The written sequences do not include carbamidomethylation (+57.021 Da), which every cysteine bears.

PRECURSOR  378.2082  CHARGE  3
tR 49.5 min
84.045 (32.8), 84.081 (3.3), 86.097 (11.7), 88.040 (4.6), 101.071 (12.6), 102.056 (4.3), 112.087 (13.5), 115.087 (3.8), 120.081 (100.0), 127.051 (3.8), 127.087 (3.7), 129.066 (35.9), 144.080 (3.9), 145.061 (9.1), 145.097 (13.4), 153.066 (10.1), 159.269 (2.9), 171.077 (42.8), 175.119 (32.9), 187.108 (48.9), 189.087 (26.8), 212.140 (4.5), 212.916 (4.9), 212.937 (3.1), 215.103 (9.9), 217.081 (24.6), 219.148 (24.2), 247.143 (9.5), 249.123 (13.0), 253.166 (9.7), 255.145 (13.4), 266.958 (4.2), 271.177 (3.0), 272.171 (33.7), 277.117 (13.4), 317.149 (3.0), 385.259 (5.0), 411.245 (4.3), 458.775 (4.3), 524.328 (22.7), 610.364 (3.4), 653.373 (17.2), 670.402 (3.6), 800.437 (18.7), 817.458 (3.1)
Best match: TDVFELRPR
P(correct): 99%
Mods: none
Molecular formula: C50H81N15O15
Theoretical neutral mass: 1131.6037 Da
Matched intensity: 73%
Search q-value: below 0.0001
Observed mass: 1131.603 Da
Identified fragments:
84.045 (32.8) "immonium E-H2O", 84.081 (3.3) "unassigned", 86.097 (11.7) "immonium L/I", 88.040 (4.6) "immonium D", 101.071 (12.6) "unassigned", 102.056 (4.3) "immonium E", 112.087 (13.5) "immonium R-NH3", 115.087 (3.8) "unassigned", 120.081 (100.0) "immonium F", 127.051 (3.8) "unassigned", 127.087 (3.7) "unassigned", 129.066 (35.9) "unassigned", 144.080 (3.9) "unassigned", 145.061 (9.1) "unassigned", 145.097 (13.4) "unassigned", 153.066 (10.1) "unassigned", 159.269 (2.9) "unassigned", 171.077 (42.8) "unassigned", 175.119 (32.9) "y1+", 187.108 (48.9) "internal DV-CO", 189.087 (26.8) "a2+", 212.140 (4.5) "unassigned", 212.916 (4.9) "unassigned", 212.937 (3.1) "unassigned", 215.103 (9.9) "internal DV", 217.081 (24.6) "b2+", 219.148 (24.2) "internal VF-CO", 247.143 (9.5) "internal VF", 249.123 (13.0) "internal FE-CO", 253.166 (9.7) "unassigned", 255.145 (13.4) "y2-NH3+", 266.958 (4.2) "unassigned", 271.177 (3.0) "y4++", 272.171 (33.7) "y2+", 277.117 (13.4) "internal FE", 317.149 (3.0) "unassigned", 385.259 (5.0) "unassigned", 411.245 (4.3) "y3-NH3+", 458.775 (4.3) "y7++", 524.328 (22.7) "y4-NH3+", 610.364 (3.4) "unassigned", 653.373 (17.2) "y5-NH3+", 670.402 (3.6) "y5+", 800.437 (18.7) "y6-NH3+", 817.458 (3.1) "y6+"

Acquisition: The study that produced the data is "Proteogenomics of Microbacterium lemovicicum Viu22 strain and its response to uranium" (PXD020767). This one is from Microbacterium sp. LEw-1055. Sample details: strain: Viu22. Cleaved with trypsin. Instrument of acquisition: Q Exactive HF.